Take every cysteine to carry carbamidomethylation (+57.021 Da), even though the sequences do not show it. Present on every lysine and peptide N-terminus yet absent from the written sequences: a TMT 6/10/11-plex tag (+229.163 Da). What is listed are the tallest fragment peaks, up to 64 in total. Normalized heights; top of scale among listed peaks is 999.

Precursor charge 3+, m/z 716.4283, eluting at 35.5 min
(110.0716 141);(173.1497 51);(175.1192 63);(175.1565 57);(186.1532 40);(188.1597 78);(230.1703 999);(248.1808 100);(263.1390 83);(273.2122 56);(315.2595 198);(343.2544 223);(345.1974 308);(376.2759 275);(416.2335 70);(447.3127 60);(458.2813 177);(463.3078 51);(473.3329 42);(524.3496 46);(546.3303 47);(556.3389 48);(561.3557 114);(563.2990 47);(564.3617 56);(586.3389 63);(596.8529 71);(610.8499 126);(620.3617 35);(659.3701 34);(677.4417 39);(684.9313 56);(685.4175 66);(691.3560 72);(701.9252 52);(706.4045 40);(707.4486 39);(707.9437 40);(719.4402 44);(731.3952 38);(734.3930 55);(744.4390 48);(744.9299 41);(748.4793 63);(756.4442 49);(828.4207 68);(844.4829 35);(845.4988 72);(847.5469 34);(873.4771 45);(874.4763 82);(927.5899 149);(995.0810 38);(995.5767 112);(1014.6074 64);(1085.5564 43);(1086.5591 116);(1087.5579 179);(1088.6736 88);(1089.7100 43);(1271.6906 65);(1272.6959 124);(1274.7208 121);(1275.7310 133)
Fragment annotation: {"y1": 376.28, "y2": 447.31, "y3": 561.36, "y7": 927.59, "y9^2": 707.45, "y11^2": 845.50, "b1": 343.25, "b2": 458.28, "b4": 734.39, "b5^2": 546.33, "b6^2": 610.85, "b7^2": 659.37, "a1": 315.26, "intact tag": 230.17, "y9^2+i": 707.94}
Possible identities:
1. IDFEKEPLGVNAK - 99%
Mods: only the fixed ones; Calculated monoisotopic mass: 2146.2606 Da; Taxon: Homo sapiens; Neutral mass: 2146.263 Da; Order not shown by the fragments: F3-E4, L8-V10

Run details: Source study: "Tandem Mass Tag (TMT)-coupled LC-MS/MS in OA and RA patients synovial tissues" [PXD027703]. The sample comes from Homo sapiens. Experimental condition: run type: fraction series; material: synovial tissue; mixed groups: rheumatoid arthritis pools and osteoarthritis pools; extract: high pH reversed-phase peptide fraction. The peptides come from proteins digested with trypsin. MS instrument: Q Exactive | fragmentation: HCD.